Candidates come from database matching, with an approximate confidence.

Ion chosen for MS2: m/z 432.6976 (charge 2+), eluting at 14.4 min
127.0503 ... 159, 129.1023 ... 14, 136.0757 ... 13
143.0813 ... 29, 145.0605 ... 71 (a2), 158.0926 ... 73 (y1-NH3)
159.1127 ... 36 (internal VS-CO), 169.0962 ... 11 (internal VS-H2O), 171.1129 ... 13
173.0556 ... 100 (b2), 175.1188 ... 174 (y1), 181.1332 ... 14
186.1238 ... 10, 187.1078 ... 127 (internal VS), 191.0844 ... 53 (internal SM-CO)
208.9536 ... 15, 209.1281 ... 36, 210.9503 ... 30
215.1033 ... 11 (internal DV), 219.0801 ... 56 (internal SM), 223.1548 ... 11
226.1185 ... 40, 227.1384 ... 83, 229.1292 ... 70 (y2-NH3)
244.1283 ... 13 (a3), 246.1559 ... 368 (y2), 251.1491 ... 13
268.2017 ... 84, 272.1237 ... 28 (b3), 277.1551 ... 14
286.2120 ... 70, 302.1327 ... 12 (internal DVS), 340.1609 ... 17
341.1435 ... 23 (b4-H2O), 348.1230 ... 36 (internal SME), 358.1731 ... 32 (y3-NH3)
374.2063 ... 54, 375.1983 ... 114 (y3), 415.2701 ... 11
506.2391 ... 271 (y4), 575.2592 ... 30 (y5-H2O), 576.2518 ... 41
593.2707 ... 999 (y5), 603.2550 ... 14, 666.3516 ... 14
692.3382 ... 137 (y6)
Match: GDVSMEAR (99%)
Modified residues: none
Calculated monoisotopic mass: 863.3807 Da
Backbone bonds with an ion: 6 of 7
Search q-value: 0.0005

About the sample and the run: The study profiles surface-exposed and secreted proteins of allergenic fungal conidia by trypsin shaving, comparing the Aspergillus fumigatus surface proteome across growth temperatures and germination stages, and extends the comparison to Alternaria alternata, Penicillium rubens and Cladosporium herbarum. Experimental condition: material: resting conidia. Enzyme used for proteolysis: trypsin. The peptides were measured on Q Exactive.